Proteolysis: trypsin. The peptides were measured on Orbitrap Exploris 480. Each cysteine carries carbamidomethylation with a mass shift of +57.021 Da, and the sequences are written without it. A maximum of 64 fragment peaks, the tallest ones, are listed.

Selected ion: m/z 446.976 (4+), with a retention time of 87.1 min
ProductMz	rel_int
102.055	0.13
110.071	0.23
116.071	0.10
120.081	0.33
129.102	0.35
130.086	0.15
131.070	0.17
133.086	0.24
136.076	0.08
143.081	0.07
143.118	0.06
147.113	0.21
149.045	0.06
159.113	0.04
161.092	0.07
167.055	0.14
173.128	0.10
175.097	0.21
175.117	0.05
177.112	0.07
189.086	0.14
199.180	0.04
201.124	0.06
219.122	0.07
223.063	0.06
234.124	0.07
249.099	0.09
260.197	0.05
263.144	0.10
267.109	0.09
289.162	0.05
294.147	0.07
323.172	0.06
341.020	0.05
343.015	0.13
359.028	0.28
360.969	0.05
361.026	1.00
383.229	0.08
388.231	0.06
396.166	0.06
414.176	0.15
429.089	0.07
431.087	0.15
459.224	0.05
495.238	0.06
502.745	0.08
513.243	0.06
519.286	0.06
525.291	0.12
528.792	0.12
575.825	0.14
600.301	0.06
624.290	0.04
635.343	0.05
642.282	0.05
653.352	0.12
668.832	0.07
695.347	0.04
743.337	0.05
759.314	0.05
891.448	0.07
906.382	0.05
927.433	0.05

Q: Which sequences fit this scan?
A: LSTFHGNDFLQHVNR
Match probability: 99%

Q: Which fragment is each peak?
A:
110.071: immonium H
120.081: immonium F
173.128: a2
175.117: y1
201.124: b2
263.144: y4 2+
289.162: y2
388.231: y3
495.238: y12 3+
525.291: y4
600.301: y10 2+
653.352: y5
668.832: y11 2+

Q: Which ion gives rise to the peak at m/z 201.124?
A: The ion at m/z 201.124 is b2, corresponding to the first 2 residues (LS), charge 1+.

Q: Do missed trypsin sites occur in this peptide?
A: Missed sites: 0.

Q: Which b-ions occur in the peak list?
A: b2.